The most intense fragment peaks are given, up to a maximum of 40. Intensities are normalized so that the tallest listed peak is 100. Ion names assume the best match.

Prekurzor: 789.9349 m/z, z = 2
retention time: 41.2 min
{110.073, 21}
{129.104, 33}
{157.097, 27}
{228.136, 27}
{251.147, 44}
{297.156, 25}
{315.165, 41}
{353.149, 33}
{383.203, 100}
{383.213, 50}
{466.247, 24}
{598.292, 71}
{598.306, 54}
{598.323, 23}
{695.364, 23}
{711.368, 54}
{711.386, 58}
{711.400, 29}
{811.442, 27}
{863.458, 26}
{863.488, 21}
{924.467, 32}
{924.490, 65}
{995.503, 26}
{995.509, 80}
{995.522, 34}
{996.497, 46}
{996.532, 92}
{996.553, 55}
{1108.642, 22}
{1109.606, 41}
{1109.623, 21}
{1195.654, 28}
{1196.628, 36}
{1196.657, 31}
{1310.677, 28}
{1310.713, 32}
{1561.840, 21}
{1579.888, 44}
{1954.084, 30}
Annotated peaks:
y3 +HLN	383.20
y5 +SQ	598.29
y6 +L	711.39
y8 +NV	924.49
y9 +A	995.52
y11 +SL	1195.65
y11++	598.32
b2 +GV	157.10
b12	1196.66
y2-H2O	228.14
a2	129.10
int(LNS-H2O)	297.16
int(LNS)	315.17
int(LSQH)	466.25
immonium H	110.07
Sequence: GVLNSLANVLSQHLN
Posterior probability: 99%
Theoretical neutral mass: 1577.8526 Da
Intensity explained: 39%
Backbone bonds with an ion: 7 of 14
Protein match: HLA class II histocompatibility antigen, DM beta chain (HLA-DMB, P28068)
Taxon: Homo sapiens
Precursor neutral mass: 1577.855 Da
Stretches of unproven order: G1-V2, L3-N4, S5-L6, N8-V9, S11-Q12, H13-N15

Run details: The biological source of the sample is Homo sapiens. Conditions of this sample: run type: fraction series; strain: IHW09013; material: HLA-homozygous B lymphoblastoid cells; medium: RPMI with 15% fetal bovine serum and sodium pyruvate; extract: HLA-DQ-bound peptides (SPVL3 antibody affinity eluate); fraction: RP-HPLC fraction 27. Data were acquired on peptides that had not been treated with a protease. Source instrument: TripleTOF 5600.